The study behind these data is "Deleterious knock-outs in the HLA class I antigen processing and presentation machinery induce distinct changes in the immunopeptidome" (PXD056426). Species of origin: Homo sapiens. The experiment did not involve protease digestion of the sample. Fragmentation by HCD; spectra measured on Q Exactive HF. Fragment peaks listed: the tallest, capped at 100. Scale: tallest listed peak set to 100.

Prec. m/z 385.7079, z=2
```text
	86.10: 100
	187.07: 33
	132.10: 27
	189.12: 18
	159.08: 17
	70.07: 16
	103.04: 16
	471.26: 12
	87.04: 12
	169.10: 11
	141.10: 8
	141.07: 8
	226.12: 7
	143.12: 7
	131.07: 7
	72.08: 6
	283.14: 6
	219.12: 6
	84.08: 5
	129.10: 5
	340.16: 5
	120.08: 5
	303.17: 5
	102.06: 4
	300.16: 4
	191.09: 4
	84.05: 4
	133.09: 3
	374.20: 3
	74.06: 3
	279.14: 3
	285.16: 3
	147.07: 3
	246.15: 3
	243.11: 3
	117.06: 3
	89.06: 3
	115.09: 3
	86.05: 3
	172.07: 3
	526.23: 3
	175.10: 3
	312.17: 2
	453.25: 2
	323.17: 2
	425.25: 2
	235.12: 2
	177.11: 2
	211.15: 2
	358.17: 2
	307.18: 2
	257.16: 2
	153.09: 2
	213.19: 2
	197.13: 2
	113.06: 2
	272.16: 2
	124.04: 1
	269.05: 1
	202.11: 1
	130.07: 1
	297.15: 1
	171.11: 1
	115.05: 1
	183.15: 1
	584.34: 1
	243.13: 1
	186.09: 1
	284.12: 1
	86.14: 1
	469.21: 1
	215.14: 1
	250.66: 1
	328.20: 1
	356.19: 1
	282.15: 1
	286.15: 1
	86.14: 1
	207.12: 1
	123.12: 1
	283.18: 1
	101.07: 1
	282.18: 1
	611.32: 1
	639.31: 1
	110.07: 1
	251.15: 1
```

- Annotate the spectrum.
  132.10  y1
189.12  y2
246.15  y3
303.17  y4
374.20  y5
471.26  y6
584.34  y7
187.07  b2
300.16  b3
639.31  b8
171.11  y2-18
285.16  y4-18
282.15  b3-18
159.08  a2
272.16  a3
611.32  a8
115.05  internal GG
141.10  internal PA-28
169.10  internal PA
172.07  internal GGG
183.15  internal LP-28
186.09  internal AGG
211.15  internal LP
215.14  internal EL-28
226.12  internal PAG
243.11  internal AGGG
243.13  internal EL
282.18  internal LPA
283.14  internal PAGG
340.16  internal PAGGG
70.07  immonium P
84.05  immonium E-18
86.10  immonium L/I
102.06  immonium E

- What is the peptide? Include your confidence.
  GELPAGGGL [almost certain]